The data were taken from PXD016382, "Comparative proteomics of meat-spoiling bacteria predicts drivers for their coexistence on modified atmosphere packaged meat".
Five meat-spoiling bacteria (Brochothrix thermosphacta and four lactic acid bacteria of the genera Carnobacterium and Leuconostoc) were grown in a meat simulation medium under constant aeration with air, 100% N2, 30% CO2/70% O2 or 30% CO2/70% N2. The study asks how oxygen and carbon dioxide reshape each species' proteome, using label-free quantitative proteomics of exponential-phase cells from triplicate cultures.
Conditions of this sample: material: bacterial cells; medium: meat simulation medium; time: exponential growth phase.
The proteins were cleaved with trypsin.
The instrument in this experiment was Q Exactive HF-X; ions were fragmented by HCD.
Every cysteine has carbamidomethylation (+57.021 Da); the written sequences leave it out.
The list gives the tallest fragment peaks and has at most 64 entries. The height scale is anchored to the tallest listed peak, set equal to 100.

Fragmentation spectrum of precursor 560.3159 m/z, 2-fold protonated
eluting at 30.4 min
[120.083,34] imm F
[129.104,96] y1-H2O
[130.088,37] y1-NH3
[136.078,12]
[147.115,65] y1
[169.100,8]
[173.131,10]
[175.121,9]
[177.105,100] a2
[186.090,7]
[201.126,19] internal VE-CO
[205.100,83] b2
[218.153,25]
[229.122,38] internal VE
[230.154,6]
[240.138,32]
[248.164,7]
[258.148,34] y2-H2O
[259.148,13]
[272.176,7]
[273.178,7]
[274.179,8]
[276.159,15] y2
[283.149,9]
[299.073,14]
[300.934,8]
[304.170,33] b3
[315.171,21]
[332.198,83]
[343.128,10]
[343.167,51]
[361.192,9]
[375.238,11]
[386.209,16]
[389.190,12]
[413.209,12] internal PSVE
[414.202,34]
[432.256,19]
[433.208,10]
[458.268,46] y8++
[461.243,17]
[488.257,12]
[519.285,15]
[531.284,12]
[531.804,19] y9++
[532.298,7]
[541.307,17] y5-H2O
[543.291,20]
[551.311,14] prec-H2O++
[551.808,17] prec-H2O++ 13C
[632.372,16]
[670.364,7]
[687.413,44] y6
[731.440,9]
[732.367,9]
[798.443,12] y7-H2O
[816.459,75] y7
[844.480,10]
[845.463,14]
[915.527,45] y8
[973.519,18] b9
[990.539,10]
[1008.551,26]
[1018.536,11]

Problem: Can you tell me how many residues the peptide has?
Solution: It contains 10 residues.

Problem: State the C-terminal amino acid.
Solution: Lysine, written K.

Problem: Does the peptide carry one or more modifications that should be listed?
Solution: No, none.

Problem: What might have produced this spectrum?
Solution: GFVEKPSVEK (confidence 99%)

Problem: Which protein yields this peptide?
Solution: UTP--glucose-1-phosphate uridylyltransferase (galU, A0A1D2LPG8, Brochothrix thermosphacta), residues 186 to 195.